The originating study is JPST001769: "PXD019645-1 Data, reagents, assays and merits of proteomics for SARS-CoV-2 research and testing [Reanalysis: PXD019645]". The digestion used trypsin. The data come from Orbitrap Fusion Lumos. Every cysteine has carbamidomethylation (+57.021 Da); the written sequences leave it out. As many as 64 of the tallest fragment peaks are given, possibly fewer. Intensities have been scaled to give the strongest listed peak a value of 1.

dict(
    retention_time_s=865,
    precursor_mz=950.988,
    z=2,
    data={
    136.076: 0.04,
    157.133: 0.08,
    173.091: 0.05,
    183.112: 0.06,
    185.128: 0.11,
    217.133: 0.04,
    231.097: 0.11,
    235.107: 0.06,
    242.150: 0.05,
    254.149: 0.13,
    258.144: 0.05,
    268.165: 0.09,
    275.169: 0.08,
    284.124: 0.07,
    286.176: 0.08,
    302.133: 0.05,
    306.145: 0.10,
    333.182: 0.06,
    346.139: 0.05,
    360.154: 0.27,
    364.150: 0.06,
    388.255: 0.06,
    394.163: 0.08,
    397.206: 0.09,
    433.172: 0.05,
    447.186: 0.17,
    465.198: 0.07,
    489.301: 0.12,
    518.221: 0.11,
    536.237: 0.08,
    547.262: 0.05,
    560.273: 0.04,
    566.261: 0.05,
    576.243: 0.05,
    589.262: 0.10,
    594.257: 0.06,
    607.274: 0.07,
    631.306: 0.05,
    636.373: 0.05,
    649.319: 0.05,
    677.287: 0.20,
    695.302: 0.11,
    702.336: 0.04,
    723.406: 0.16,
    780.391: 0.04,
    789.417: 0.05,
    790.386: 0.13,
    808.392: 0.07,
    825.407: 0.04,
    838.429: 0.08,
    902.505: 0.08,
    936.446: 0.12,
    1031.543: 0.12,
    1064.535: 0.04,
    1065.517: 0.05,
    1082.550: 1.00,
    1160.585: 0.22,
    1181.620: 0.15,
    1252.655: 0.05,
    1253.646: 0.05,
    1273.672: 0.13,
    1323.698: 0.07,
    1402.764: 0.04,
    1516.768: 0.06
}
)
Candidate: LATEYAAVPFDSFTLQK
How sure: 99%
Formula: C89H133N19O27; Share of listed intensity explained: 66%; Bonds covered: 12 of 16; Observed mass: 1899.961 Da; Residues whose order the peaks leave open: L1-A2, E4-Y5, P9-F10, Q16-K17
Identified fragments:
  136.076 Y immonium
  157.133 a2
  173.091 int AT
  185.128 b2
  231.097 int TE
  235.107 int YA
  242.150 int LQ
  258.144 y2-NH3
  268.165 b3-H2O
  275.169 y2
  284.124 int ATE-H2O
  286.176 b3
  302.133 int ATE
  306.145 int YAA
  346.139 int EYA-H2O
  360.154 int PFD
  364.150 int EYA
  388.255 y3
  394.163 int TEY
  397.206 b4-H2O
  447.186 int PFDS
  465.198 int ATEY
  489.301 y4
  560.273 b5-H2O
  594.257 int PFDSF
  631.306 b6-H2O
  636.373 y5
  649.319 b6
  695.302 int PFDSFT
  702.336 b7-H2O
  723.406 y6
  808.392 y14^2+
  838.429 y7
  1064.535 y9-H2O
  1065.517 y9-NH3
  1082.550 y9
  1181.620 y10
  1252.655 y11
  1323.698 y12